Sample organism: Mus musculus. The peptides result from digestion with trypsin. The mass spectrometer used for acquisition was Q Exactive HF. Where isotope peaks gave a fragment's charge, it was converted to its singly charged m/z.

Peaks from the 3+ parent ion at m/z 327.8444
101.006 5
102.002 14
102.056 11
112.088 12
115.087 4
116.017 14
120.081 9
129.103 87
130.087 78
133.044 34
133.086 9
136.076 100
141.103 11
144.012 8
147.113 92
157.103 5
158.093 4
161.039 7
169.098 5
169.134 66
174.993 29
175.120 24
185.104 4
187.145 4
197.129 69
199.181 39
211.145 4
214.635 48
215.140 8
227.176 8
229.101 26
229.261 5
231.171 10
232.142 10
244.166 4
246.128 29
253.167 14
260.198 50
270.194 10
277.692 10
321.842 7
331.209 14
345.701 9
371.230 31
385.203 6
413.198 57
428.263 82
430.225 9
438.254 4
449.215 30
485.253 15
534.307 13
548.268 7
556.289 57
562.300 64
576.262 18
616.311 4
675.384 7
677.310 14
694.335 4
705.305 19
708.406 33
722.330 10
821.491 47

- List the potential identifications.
  C[Carbamidomethyl]LRYEIK - firm

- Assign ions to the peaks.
  102.056 -> E immonium, 112.088 -> R-17 immonium, 129.103 -> y(1)-18, 130.087 -> y(1)-17, 133.044 -> a(1), 136.076 -> Y immonium, 147.113 -> y(1), 246.128 -> a(2), 260.198 -> y(2), 270.194 -> int. LR, 321.842 -> precursor-18^3, 345.701 -> y(5)-18^2, 371.230 -> y(3)-18, 413.198 -> b(3)-17, 430.225 -> b(3), 449.215 -> int. RYE, 562.300 -> int. LRYE, 576.262 -> b(4)-17, 694.335 -> a(5), 705.305 -> b(5)-17, 708.406 -> y(5), 722.330 -> b(5), 821.491 -> y(6)

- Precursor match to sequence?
  The calculated m/z equals 327.8444; accordingly, the error equals 0.0 ppm.

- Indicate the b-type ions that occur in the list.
  b3 and b5.

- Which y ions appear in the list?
  y1, y2, y5 and y6.

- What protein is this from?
  Stomatin-like protein 2, mitochondrial (Stoml2, Q99JB2), residues 172 to 178.